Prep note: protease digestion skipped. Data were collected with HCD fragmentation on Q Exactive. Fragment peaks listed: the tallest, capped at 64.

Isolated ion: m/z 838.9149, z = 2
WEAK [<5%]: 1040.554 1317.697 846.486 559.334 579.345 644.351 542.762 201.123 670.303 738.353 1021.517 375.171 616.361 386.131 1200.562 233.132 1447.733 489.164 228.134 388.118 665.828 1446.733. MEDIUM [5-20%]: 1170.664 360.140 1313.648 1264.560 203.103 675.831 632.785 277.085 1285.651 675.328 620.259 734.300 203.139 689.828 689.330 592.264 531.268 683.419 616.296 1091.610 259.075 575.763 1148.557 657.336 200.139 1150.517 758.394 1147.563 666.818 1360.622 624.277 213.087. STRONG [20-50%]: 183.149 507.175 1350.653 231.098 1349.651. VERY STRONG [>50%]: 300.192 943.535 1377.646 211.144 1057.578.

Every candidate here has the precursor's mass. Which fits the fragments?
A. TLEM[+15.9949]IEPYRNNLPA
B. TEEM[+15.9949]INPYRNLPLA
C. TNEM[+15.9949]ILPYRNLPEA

The answer is B, TEEM[+15.9949]INPYRNLPLA.

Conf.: probable
Ion assignments: 183.15 [internal-LP-28], 200.14 [internal-IN-28], 203.10 [a2], 203.14 [y2], 211.14 [internal-LP], 213.09 [b2-18], 228.13 [internal-IN], 231.10 [b2], 259.08 [internal-EM[+15.9949]-18], 277.09 [internal-EM[+15.9949]], 300.19 [y3], 360.14 [b3], 375.17 [internal-M[+15.9949]IN], 489.16 [b4-18], 507.18 [b4], 531.27 [internal-NPYR], 575.76 [b9^2], 592.26 [a5], 620.26 [b5], 624.28 [b10-17^2], 632.79 [b10^2], 644.35 [internal-PYRNL], 670.30 [b6-64], 683.42 [y6], 689.33 [b11^2], 689.83 [b11^2 iso1], 734.30 [b6], 846.49 [y7], 943.54 [y8], 1040.55 [y9-17], 1057.58 [y9], 1150.52 [b9], 1170.66 [y10], 1200.56 [b10-64], 1264.56 [b10], 1313.65 [b11-64], 1317.70 [y11], 1349.65 [a11], 1350.65 [a11 iso1], 1360.62 [b11-17], 1377.65 [b11], 1446.73 [y12], 1447.73 [y12 iso1]